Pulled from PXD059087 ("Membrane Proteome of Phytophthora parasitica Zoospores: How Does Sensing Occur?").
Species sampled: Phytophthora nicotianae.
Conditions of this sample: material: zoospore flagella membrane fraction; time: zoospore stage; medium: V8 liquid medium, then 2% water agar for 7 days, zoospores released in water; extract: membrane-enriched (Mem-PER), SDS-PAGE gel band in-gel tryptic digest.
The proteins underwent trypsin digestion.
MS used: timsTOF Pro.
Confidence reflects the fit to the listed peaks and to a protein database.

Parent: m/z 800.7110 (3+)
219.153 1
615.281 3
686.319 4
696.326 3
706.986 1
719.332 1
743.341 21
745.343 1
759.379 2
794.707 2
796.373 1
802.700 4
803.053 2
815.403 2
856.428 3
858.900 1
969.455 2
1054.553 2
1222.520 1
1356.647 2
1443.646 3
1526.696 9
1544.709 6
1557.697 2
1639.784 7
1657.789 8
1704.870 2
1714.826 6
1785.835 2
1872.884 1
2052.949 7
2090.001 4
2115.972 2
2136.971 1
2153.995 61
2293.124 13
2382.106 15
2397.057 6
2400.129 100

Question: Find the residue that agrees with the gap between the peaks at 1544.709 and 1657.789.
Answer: The difference is 113.080, which corresponds to leucine or isoleucine (L/I), residue mass 113.084.

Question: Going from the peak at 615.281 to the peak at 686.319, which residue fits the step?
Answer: The distance between the peaks is 71.038, which fits the residue mass of alanine (A), 71.037.

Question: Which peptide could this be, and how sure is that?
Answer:
#1 FVTN[+0.9840]NFRPYSESTIGASFM[+15.9949]SK (confidence 0.90)
#2 FVTNN[+0.9840]FRPYSESTIGASFM[+15.9949]SK (confidence 0.05)
The fragments leave the site open.

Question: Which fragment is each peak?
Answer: [(615.281, "y5"), (686.319, "y6"), (743.341, "y7"), (856.428, "y8"), (969.455, "y17++"), (2052.949, "y18"), (2153.995, "y19"), (1356.647, "b11"), (1443.646, "b12"), (1544.709, "b13"), (1657.789, "b14"), (1714.826, "b15"), (1785.835, "b16"), (1872.884, "b17"), (2090.001, "y19-CH4SO"), (2136.971, "y19-NH3"), (1526.696, "b13-H2O"), (1639.784, "b14-H2O"), (219.153, "a2"), (794.707, "prec-H2O+++"), (2400.129, "prec")]